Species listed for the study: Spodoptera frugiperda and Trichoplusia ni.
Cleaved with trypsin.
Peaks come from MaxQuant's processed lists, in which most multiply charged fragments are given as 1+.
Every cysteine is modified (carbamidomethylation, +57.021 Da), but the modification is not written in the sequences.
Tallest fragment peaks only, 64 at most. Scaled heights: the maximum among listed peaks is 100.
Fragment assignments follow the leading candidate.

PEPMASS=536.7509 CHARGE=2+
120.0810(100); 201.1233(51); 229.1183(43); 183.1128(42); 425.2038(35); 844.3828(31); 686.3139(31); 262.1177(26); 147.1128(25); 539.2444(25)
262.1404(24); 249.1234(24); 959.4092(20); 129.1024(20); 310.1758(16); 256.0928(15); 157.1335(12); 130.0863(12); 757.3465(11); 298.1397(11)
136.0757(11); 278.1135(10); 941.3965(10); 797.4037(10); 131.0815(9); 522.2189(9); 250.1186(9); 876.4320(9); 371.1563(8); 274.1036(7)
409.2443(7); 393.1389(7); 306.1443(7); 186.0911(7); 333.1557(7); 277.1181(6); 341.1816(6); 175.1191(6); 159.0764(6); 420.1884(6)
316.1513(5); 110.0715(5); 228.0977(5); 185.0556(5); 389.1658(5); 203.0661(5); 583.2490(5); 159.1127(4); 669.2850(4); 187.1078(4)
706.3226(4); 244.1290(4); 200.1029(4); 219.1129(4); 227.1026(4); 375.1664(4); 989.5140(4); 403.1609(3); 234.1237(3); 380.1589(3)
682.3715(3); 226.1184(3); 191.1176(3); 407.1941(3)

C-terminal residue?
Lysine (K)

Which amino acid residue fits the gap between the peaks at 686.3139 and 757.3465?
The observed gap, 71.0326, agrees with the residue mass of alanine (A), 71.0371.

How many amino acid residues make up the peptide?
9 residues long.

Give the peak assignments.
120.0810 imm. F, 129.1024 y1-H2O, 130.0863 y1-NH3, 131.0815 internal-SA-CO, 136.0757 imm. Y, 147.1128 y1, 159.0764 internal-SA, 185.0556 internal-DS-H2O, 191.1176 internal-AF-CO, 201.1233 a2, 203.0661 internal-DS, 219.1129 internal-AF, 229.1183 b2, 234.1237 internal-FN-CO, 244.1290 y2-H2O, 250.1186 internal-NY-CO, 256.0928 internal-DSA-H2O, 262.1177 internal-FN, 262.1404 y2, 274.1036 internal-DSA, 278.1135 internal-NY, 298.1397 b3-H2O, 306.1443 internal-SAF, 316.1513 b3, 333.1557 internal-AFN, 393.1389 internal-NYD, 407.1941 y3-H2O, 420.1884 internal-SAFN, 425.2038 y3, 522.2189 y4-NH3, 539.2444 y4, 669.2850 y5-NH3, 686.3139 y5, 757.3465 y6, 844.3828 y7, 941.3965 y8-H2O, 959.4092 y8

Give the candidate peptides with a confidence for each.
LDSAFNYDK (confident, 99%)

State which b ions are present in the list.
b2 and b3.

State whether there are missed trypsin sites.
No site was missed.